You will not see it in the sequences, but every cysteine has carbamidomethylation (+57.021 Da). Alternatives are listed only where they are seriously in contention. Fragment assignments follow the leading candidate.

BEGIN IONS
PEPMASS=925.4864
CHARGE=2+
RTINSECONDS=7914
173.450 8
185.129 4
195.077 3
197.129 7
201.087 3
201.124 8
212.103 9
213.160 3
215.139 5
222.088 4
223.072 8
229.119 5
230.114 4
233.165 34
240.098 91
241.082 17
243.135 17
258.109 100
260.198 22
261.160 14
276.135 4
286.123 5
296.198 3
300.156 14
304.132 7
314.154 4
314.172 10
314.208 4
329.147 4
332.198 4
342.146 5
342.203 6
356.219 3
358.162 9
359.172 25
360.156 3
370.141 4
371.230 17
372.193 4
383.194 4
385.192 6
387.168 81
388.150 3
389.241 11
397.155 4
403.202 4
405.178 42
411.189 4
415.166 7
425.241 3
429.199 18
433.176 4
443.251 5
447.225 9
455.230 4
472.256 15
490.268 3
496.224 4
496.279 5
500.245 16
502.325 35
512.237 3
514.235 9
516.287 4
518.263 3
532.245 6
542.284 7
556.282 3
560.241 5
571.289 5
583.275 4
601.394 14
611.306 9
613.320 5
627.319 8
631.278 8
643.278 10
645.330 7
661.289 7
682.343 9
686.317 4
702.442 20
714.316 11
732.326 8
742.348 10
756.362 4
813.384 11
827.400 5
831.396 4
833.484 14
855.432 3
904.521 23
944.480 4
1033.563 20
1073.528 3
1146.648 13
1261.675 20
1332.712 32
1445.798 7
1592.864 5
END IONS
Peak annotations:
| m/z | ion |
|---|---|
| 260.198 | y2 +LK |
| 389.241 | y3 +E |
| 502.325 | y4 +L |
| 601.394 | y5 +V |
| 702.442 | y6 +T |
| 833.484 | y7 +M |
| 904.521 | y8 +A |
| 1033.563 | y9 +E |
| 1146.648 | y10 +L |
| 1261.675 | y11 +D |
| 1332.712 | y12 +A |
| 1445.798 | y13 +I |
| 1592.864 | y14 +F |
| 258.109 | b2 +EQ |
| 405.178 | b3 +F |
| 518.263 | b4 +I |
| 371.230 | y3-H2O |
| 240.098 | b2-H2O |
| 241.082 | b2-NH3 |
| 387.168 | b3-H2O |
| 388.150 | b3-NH3 |
| 571.289 | b5-H2O |
| 686.317 | b6-H2O |
| 230.114 | a2 |
| 490.268 | a4 |
| 185.129 | int(IA) |
| 201.087 | int(EA) |
| 201.124 | int(TV) |
| 213.160 | int(VL) |
| 215.139 | int(LE-CO) |
| 229.119 | int(DL) |
| 233.165 | int(FI-CO) |
| 243.135 | int(LE) |
| 261.160 | int(FI) |
| 276.135 | int(QF) |
| 286.123 | int(AMT-H2O) |
| 296.198 | int(TVL-H2O) |
| 300.156 | int(IAD) |
| 304.132 | int(AMT) |
| 314.172 | int(LEA) |
| 314.208 | int(TVL) |
| 332.198 | int(FIA) |
| 342.203 | int(VLE) |
| 356.219 | int(LEL) |
| 358.162 | int(DLE) |
| 403.202 | int(AMTV) |
| 429.199 | int(ADLE) |
| 433.176 | int(EAMT) |
| 443.251 | int(TVLE) |
| 447.225 | int(FIAD) |
Peptide: EQFIADLEAMTVLELK (99%)
Chemical formula: C83H136N18O27S
Calculated monoisotopic mass: 1848.9543 Da
Precursor mass error: +2.1 ppm
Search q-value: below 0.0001
From protein: Large ribosomal subunit protein bL12 (rplL, Q8RHI5)
Residues: 6-21
Precursor neutral mass: 1848.958 Da
Order not shown by the fragments: E1-Q2, L15-K16

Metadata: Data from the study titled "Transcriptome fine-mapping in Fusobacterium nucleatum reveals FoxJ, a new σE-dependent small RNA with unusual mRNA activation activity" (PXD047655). The sample was sourced from Fusobacterium nucleatum subsp. nucleatum ATCC 23726. The proteins underwent trypsin digestion. Spectra from Orbitrap Fusion, fragmentation method HCD.